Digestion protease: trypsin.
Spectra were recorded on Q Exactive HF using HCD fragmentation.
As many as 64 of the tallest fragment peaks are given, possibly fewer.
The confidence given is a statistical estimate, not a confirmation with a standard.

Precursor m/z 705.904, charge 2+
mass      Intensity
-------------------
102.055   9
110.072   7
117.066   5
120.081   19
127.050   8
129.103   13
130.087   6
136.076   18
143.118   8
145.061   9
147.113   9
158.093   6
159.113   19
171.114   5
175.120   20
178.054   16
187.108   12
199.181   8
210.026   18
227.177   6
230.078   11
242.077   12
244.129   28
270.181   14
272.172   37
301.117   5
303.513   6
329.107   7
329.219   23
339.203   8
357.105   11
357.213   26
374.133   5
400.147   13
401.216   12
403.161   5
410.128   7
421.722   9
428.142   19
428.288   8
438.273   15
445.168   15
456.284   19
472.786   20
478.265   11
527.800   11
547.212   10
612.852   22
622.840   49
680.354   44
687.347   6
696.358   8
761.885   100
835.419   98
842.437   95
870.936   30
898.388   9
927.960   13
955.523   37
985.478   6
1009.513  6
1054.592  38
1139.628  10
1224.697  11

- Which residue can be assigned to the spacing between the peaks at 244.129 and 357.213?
  Observed difference: 113.084. Matching residue: leucine or isoleucine (L/I). Residue mass: 113.084.

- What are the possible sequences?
  SVGIVLPTKDEPR
Match confidence: 0.99

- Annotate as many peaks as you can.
  y1: 175.120
y2: 272.172
y3: 401.216
y7: 842.437
y7++: 421.722
y8: 955.523
y8++: 478.265
y9: 1054.592
y9++: 527.800
y11: 1224.697
y11++: 612.852
b2: 187.108
b3: 244.129
b4: 357.213
b5: 456.284
b11: 1139.628
y1-NH3: 158.093
b4-H2O: 339.203
b5-H2O: 438.273
a2: 159.113
a4: 329.219
a5: 428.288
int(VGI): 270.181
imm. E: 102.055